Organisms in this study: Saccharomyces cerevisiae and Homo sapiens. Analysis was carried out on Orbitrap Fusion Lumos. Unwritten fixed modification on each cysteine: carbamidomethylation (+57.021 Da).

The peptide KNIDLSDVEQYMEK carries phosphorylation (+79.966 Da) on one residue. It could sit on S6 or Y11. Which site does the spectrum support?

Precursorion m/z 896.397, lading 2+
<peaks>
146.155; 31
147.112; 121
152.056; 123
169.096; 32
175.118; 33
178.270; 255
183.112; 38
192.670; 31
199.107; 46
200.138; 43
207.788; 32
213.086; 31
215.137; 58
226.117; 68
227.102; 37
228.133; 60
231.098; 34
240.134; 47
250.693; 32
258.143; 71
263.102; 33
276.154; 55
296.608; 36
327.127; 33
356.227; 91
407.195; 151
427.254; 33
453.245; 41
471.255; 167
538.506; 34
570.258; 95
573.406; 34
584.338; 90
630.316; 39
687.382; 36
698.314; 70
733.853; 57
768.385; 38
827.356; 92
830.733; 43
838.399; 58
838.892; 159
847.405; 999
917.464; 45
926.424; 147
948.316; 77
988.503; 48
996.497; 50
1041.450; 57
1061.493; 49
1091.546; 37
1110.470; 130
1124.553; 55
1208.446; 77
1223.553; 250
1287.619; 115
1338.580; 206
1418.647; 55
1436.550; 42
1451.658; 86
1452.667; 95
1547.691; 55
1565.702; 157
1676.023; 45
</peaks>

The modification must be on S6, not on Y11, to fit y4 at 570.258, y6 at 827.356 and y7 at 926.424. The position is S6, as in KNIDLS(ph)DVEQYMEK.

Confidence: high
Fragment matches: {"y1": 147.112, "y2": 276.154, "y3": 407.195, "y4": 570.258, "y5": 698.314, "y6": 827.356, "y7": 926.424, "y8": 1041.450, "y9": 1208.446, "y11": 1436.550, "b3": 356.227, "b4": 471.255, "b5": 584.338, "y2-H2O": 258.143, "y9-H3PO4": 1110.470, "y10-H3PO4": 1223.553, "y11-H3PO4": 1338.580, "y12-H3PO4": 1451.658, "y13-H3PO4": 1565.702, "b2-NH3": 226.117, "b4-H2O": 453.245, "b7-H3PO4": 768.385, "b9-H3PO4": 996.497, "b10-H3PO4": 1124.553, "b11-H3PO4": 1287.619, "b12-H3PO4": 1418.647, "b13-H3PO4": 1547.691, "precursor-H3PO4++": 847.405, "int(NI-CO)": 200.138, "int(NI)": 228.133, "y12-H3PO4 isotope": 1452.667}